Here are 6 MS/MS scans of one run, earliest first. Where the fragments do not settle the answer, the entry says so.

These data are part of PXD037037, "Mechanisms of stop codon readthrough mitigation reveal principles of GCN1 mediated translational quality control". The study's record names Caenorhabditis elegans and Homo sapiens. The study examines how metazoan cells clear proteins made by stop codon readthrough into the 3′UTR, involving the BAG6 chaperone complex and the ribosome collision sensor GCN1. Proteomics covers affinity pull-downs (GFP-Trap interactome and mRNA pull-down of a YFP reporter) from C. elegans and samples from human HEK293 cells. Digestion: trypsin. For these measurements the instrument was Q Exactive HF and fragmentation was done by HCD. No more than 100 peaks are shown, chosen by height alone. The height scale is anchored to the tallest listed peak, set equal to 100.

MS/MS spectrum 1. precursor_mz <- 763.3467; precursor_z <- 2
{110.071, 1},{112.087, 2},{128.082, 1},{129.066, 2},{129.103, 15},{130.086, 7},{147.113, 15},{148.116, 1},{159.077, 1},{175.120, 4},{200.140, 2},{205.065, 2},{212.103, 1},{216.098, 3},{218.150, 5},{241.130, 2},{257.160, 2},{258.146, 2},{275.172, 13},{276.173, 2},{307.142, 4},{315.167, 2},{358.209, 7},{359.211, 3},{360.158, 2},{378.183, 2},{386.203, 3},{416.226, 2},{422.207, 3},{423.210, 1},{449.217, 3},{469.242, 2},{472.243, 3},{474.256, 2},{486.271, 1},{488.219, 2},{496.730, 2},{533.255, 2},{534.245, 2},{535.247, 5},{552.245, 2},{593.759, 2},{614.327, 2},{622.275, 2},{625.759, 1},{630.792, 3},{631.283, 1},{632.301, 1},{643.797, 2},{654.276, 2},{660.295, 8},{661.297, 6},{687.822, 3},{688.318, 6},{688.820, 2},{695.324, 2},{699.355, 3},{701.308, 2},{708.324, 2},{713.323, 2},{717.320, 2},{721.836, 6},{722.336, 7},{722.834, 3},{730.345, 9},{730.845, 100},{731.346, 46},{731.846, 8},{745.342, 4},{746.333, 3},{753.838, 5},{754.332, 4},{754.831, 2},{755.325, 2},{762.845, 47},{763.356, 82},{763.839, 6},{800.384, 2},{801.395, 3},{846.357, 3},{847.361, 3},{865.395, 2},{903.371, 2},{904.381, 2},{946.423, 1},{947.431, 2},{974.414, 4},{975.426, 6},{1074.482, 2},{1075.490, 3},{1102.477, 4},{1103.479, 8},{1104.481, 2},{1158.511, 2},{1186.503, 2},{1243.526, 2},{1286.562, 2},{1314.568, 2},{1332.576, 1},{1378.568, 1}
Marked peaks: 147.113: y1 +K, 218.150: y2 +A, 275.172: y3 +G, 422.207: y4 +M(+15.99), 159.077: b2 +AS, 416.226: b4 +TR, 660.295: b6 +ED, 717.320: b7 +G, 846.357: b8 +E, 974.414: b10 +GA, 1102.477: b11 +Q, 129.103: y1-H2O, 130.086: y1-NH3, 200.140: y2-H2O, 257.160: y3-H2O, 258.146: y3-NH3, 358.209: y4-CH4SO, 486.271: y5-CH4SO, 614.327: y7-CH4SO, 847.361: y9-NH3, 632.301: a6, 946.423: a10, 1074.482: a11, 730.345: p-CH4SO^2+, 112.087: imm(R-NH3), 148.116: y1 M+1, 276.173: y3 M+1, 359.211: y4-CH4SO M+1, 423.210: y4 M+1, 661.297: b6 M+1, 730.845: p-CH4SO^2+ M+1, 731.346: p-CH4SO^2+ M+2, 731.846: p-CH4SO^2+ M+3, 947.431: a10 M+1, 1075.490: a11 M+1, 1103.479: b11 M+1, 1104.481: b11 M+2
Best match: ASTREDGEGAQM(+15.99)GAK via the M+2 peak
Assignment confidence: near certain, 99%
Measured neutral mass: 1524.679 Da (M+2 peak)
Order not shown by the fragments: A1-S2, T3-R4, E5-D6, G9-A10

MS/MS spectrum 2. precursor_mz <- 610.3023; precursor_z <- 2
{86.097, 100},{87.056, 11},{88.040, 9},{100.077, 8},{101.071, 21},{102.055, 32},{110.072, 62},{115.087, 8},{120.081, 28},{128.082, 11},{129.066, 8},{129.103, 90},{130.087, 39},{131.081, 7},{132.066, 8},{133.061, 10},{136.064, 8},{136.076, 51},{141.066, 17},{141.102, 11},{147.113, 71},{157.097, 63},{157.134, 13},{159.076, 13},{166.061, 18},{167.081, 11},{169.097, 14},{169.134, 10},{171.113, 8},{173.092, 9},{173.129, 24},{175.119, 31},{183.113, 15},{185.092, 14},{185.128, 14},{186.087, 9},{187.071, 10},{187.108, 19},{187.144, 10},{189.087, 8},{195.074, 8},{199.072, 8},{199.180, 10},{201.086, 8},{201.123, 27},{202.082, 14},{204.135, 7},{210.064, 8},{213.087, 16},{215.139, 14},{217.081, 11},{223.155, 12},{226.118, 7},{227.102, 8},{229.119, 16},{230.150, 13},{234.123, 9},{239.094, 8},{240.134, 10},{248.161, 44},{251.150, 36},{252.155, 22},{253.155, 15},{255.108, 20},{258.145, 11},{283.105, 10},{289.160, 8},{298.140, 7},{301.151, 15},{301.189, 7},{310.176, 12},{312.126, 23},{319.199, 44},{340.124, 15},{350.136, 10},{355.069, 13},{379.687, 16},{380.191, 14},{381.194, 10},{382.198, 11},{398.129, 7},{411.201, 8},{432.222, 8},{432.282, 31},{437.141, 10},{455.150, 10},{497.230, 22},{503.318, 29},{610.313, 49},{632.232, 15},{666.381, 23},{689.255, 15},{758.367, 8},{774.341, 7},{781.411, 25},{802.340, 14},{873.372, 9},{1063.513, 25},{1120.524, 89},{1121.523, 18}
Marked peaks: 147.113: y1 +K, 248.161: y2 +T, 319.199: y3 +A, 432.282: y4 +L, 503.318: y5 +A, 666.381: y6 +Y, 781.411: y7 +D, 1063.513: y11, 1120.524: y12 +G, 157.097: b2 +VG, 130.087: y1-NH3, 230.150: y2-H2O, 301.189: y3-H2O, 382.198: y7-H2O^2+, 129.103: a2, 101.071: int(GA-CO), 129.066: int(GA), 157.134: int(AL-CO), 159.076: int(AD-CO), 173.092: int(AT), 185.128: int(AL), 187.071: int(AD), 283.105: int(GN(-17.03)GA), 350.136: int(ADY), 86.097: imm(L/I), 88.040: imm(D), 136.076: imm(Y), 1121.523: y12 M+1
Best match: VGGN(-17.03)GADYALATK
Assignment confidence: likely, 70%
Alternative assignments: other - long shot, 30%
Measured neutral mass: 1218.590 Da

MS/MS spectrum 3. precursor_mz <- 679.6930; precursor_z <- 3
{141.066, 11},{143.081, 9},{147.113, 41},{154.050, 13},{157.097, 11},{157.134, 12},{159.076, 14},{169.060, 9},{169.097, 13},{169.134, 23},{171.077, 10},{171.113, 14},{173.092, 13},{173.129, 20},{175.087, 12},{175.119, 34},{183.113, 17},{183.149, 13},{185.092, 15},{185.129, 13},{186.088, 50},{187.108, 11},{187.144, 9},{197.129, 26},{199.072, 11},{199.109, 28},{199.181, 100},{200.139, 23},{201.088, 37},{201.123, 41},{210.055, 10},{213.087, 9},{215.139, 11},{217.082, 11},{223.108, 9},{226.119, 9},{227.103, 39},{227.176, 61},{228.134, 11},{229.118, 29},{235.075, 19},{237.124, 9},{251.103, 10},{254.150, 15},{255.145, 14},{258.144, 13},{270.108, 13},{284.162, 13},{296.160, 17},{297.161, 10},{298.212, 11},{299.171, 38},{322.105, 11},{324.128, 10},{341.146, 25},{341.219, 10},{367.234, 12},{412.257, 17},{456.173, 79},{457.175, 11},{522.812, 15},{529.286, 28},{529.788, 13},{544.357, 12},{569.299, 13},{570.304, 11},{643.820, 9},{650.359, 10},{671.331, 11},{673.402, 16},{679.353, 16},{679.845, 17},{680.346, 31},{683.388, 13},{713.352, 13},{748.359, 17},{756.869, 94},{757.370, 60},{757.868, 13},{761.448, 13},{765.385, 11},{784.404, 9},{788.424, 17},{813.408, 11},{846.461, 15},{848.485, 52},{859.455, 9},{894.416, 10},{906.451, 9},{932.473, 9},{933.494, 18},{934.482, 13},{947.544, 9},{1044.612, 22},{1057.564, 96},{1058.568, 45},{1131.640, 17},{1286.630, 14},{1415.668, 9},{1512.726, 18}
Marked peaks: 147.113: y1 +K, 544.357: y4 +LRQ, 673.402: y5 +E, 788.424: y6 +D, 859.455: y7 +A, 1057.564: y9 +PT, 529.286: y9^2+, 1286.630: y11 +ND, 643.820: y11^2+, 1415.668: y12 +E, 1512.726: y13 +P, 756.869: y13^2+, 813.408: y14^2+ +L, 227.176: b2 +LL, 298.212: b3 +A, 412.257: b4 +N, 258.144: y2-NH3, 748.359: y13-NH3^2+, 199.181: a2, 299.171: int(LAN), 341.146: int(PEN), 456.173: int(PEND), 457.175: int(PEND) M+1, 529.788: y9^2+ M+1, 757.370: y13^2+ M+1, 757.868: y13^2+ M+2, 1058.568: y9 M+1
Best match: LLANLPENDPTADELRQK
Assignment confidence: near certain, 99%
Measured neutral mass: 2036.057 Da
Order not shown by the fragments: N8-D9, P10-T11, L15-Q17

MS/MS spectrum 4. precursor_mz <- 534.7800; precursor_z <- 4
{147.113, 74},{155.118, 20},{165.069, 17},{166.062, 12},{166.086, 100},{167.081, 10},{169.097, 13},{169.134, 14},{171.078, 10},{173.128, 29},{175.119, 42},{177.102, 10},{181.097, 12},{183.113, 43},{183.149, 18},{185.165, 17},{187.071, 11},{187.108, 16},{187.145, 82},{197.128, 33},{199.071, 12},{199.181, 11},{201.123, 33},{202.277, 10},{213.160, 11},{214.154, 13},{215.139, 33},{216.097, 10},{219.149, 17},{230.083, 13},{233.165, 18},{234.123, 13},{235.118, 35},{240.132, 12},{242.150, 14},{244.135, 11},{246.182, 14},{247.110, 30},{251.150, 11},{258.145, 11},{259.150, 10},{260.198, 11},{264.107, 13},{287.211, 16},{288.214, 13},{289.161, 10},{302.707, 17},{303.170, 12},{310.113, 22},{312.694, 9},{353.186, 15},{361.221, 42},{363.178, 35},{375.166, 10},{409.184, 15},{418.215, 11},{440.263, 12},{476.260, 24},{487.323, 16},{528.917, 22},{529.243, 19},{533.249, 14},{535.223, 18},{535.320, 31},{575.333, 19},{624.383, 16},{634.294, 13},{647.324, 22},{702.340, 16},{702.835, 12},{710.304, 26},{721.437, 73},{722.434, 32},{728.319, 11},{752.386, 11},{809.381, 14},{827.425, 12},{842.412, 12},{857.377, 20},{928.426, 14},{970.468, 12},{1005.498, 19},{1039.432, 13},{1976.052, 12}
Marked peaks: 147.113: y1 +K, 246.182: y2 +V, 487.323: y4 +QL, 624.383: y5 +H, 312.694: y5^2+, 721.437: y6 +P, 361.221: y6^2+, 247.110: b2 +VM(+15.99), 375.166: b3 +Q, 183.113: b2-CH4SO, 722.434: y6 M+1
Best match: VM(+15.99)QLN(+0.98)GHVGFDSLPHQLVK
Assignment confidence: very likely, 85%
Alternative assignments: other - long shot, 15%
Measured neutral mass: 2135.091 Da
Order not shown by the fragments: V1-M2, L4-L13, Q16-L17

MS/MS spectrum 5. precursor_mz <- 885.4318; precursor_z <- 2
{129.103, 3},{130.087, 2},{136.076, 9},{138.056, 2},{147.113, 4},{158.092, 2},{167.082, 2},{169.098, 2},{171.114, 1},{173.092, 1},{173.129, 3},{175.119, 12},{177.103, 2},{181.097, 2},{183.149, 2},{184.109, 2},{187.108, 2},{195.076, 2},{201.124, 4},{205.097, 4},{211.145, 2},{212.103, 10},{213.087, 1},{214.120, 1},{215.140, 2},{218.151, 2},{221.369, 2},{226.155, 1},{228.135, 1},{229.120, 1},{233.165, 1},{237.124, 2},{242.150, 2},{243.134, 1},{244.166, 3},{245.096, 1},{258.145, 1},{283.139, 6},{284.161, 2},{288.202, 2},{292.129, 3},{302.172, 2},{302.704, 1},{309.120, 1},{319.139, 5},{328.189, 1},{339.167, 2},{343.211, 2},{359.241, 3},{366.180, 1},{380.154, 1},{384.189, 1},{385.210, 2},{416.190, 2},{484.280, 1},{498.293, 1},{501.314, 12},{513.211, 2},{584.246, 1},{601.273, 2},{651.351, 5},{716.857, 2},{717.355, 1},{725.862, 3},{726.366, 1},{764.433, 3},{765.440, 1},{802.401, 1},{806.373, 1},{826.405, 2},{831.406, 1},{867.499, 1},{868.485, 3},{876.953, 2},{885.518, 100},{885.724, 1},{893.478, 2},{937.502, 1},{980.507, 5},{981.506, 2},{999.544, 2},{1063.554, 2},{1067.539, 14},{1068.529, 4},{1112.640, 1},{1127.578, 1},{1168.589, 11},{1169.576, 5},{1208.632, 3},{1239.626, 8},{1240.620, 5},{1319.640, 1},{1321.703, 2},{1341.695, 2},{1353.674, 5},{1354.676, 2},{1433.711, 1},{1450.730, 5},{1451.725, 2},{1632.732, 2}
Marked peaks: 175.119: y1 +R, 288.202: y2 +L, 359.241: y3 +A, 651.351: y5 +YE, 764.433: y6 +I, 893.478: y7 +E, 980.507: y8 +S, 1067.539: y9 +S, 1168.589: y10 +T, 1239.626: y11 +A, 1353.674: y12 +N, 1450.730: y13 +P, 725.862: y13^2+, 205.097: b2 +FG, 319.139: b3 +N, 416.190: b4 +P, 601.273: b6 +NA, 158.092: y1-NH3, 716.857: y13-H2O^2+, 513.211: b5-NH3, 584.246: b6-NH3, 177.103: a2, 173.092: int(AT), 184.109: int(NP-CO), 212.103: int(NP), 215.140: int(EI-CO), 243.134: int(EI), 283.139: int(PNA), 384.189: int(PNAT), 136.076: imm(Y), 717.355: y13-H2O^2+ M+1, 726.366: y13^2+ M+1, 765.440: y6 M+1, 981.506: y8 M+1, 1240.620: y11 M+1, 1354.676: y12 M+1, 1451.725: y13 M+1
Best match: FGNPNATSSEIYEALR via the M+1 peak
Assignment confidence: near certain, 99%
Measured neutral mass: 1768.849 Da (M+1 peak)
Order not shown by the fragments: F1-G2, Y12-E13

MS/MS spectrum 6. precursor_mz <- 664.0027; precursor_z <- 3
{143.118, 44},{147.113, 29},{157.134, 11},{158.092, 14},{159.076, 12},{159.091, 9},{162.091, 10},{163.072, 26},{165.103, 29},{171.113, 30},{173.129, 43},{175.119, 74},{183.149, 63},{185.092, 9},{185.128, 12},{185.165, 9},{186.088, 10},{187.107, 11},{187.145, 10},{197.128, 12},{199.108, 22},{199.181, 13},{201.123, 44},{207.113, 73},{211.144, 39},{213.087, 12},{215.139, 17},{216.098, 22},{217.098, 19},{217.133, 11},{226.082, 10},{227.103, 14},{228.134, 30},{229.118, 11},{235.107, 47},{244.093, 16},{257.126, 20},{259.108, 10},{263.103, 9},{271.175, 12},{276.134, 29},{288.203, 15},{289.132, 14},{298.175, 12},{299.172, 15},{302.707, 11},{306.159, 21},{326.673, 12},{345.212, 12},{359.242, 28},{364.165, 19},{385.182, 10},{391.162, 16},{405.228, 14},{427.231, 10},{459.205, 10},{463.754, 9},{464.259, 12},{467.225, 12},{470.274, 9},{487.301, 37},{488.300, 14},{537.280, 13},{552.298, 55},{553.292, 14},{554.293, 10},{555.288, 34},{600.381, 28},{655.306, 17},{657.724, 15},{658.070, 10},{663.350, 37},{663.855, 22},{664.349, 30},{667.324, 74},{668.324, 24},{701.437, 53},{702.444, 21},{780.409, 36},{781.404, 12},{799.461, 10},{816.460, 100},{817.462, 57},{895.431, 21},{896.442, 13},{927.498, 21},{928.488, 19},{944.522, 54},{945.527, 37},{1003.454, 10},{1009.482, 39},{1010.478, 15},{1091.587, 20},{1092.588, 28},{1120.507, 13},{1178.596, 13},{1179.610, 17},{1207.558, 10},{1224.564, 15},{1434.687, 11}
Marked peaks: 175.119: y1 +R, 306.159: y2 +M, 405.228: y3 +V, 552.298: y4 +F, 667.324: y5 +D, 780.409: y6 +I, 895.431: y7 +D, 1009.482: y8 +N, 1224.564: y10 +SQ, 171.113: b2 +AV, 228.134: b3 +G, 299.172: b4 +A, 427.231: b5 +Q, 555.288: b7 +GA, 158.092: y1-NH3, 289.132: y2-NH3, 1120.507: y9-NH3, 467.225: b6-NH3, 537.280: b7-H2O, 143.118: a2, 271.175: a4, 257.126: int(GAQ), 298.175: int(PLS), 655.306: int(PLSQND), 668.324: y5 M+1, 896.442: y7 M+1, 1010.478: y8 M+1
Best match: AVGAQGAPLSQNDIDFVMR via the M+1 peak
Assignment confidence: near certain, 99%
Measured neutral mass: 1988.986 Da (M+1 peak)
Order not shown by the fragments: A1-V2, G6-A7, P8-L9, S10-Q11